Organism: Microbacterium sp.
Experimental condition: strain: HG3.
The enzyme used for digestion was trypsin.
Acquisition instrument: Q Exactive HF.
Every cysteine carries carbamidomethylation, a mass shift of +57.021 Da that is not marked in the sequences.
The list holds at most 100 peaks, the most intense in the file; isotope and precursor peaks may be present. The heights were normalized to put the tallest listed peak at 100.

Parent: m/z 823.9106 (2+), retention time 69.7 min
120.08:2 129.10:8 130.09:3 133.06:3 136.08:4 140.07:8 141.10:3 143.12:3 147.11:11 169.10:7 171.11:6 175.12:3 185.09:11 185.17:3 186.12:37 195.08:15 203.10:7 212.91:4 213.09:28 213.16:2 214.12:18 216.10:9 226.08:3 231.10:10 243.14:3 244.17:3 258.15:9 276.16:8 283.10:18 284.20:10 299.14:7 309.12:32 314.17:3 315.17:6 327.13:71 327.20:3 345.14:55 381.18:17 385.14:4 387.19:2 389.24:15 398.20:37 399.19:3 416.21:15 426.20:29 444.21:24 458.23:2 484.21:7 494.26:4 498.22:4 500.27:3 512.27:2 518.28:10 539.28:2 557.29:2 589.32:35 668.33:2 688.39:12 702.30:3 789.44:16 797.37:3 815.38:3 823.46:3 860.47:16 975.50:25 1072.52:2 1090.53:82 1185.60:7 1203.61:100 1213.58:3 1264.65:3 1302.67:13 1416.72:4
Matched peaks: 147.11 [y1 +K]; 276.16 [y2 +E]; 389.24 [y3 +L]; 518.28 [y4 +E]; 589.32 [y5 +A]; 688.39 [y6 +V]; 789.44 [y7 +T]; 860.47 [y8 +A]; 975.50 [y9 +D]; 1090.53 [y10 +D]; 1203.61 [y11 +L]; 1302.67 [y12 +V]; 1416.72 [y13 +N]; 231.10 [b2 +ET]; 345.14 [b3 +N]; 444.21 [b4 +V]; 557.29 [b5 +L]; 129.10 [y1-18]; 130.09 [y1-17]; 258.15 [y2-18]; 500.27 [y4-18]; 1072.52 [y10-18]; 1185.60 [y11-18]; 213.09 [b2-18]; 327.13 [b3-18]; 426.20 [b4-18]; 539.28 [b5-18]; 203.10 [a2]; 416.21 [a4]; 143.12 [internal VA-28]; 171.11 [internal VA]; 185.17 [internal VL-28]; 186.12 [internal NV-28]; 213.16 [internal VL]; 214.12 [internal NV]; 216.10 [internal TN]; 243.14 [internal EL]; 314.17 [internal AEL]; 315.17 [internal TNV]; 327.20 [internal NVL]; 387.19 [internal DATV]
Leading candidate: ETNVLDDATVAELEK (prob. 99%)
Modifications: none | Chemical formula: C69H115N17O29 | Calculated mass: 1645.8047 Da | Error: +1.2 ppm | Explained intensity: 75% | Cleavages seen: 13 of 14 | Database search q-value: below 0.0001 | Order not shown by the fragments: E1-T2